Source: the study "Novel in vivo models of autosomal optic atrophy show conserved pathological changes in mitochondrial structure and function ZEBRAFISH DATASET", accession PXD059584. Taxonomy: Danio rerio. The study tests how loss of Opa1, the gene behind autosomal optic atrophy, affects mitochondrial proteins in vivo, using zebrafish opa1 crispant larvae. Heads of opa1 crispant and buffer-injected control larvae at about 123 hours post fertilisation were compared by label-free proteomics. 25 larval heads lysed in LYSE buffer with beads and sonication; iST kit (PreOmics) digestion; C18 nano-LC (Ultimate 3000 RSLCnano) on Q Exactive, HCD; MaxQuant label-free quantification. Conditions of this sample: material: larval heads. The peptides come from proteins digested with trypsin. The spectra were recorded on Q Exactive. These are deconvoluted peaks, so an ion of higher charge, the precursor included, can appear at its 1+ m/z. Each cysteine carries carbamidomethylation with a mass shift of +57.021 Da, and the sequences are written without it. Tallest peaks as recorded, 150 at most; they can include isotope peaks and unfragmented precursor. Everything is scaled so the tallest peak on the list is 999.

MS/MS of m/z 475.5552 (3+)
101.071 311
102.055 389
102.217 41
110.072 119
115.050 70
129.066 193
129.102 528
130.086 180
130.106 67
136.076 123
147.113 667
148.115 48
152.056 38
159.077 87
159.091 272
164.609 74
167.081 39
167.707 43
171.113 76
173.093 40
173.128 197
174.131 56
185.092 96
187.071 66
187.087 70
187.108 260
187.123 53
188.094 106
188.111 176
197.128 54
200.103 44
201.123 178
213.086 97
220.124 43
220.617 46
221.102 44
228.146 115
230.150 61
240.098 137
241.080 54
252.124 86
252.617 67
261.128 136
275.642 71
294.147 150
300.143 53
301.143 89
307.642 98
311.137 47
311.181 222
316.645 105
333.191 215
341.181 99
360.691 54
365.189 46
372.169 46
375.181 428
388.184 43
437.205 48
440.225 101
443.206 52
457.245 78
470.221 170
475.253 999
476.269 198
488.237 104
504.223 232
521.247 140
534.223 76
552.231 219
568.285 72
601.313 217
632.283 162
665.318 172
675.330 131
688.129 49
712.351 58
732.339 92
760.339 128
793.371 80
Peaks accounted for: y1 +K (147.11) | y2 +M[+15.9949] (294.15) | y4 +EE (552.23) | y5 +L (665.32) | y6 +Q (793.37) | b2 +RA (228.15) | b3 +M[+15.9949] (375.18) | b3^2+ (188.09) | b4 +E (504.22) | b4^2+ (252.62) | b5 +Q (632.28) | b5^2+ (316.65) | b6 +Q (760.34) | y1-H2O (129.10) | y1-NH3 (130.09) | y2-CH4SO (230.15) | y4-CH4SO (488.24) | y4-H2O (534.22) | y6-H2O^2+ (388.18) | b3-CH4SO (311.18) | b4-CH4SO (440.23) | b5-CH4SO (568.29) | b5-H2O^2+ (307.64) | imm(Q) (101.07) | imm(E) (102.06) | y1-H2O isotope (130.11) | y1 isotope (148.12)
Peptide: RAM[+15.9949]EQQLEEM[+15.9949]K (99%)
Molecular formula: C56H97N17O22S2; Precursor error: +0.2 ppm; Matched intensity: 45%; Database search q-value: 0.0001; Protein: Myosin-9 isoform X1 (myh9b, A0AC58J082); Protein's organism: Danio rerio; Observed mass: 1423.644 Da; Residues the ladder does not order: R1-A2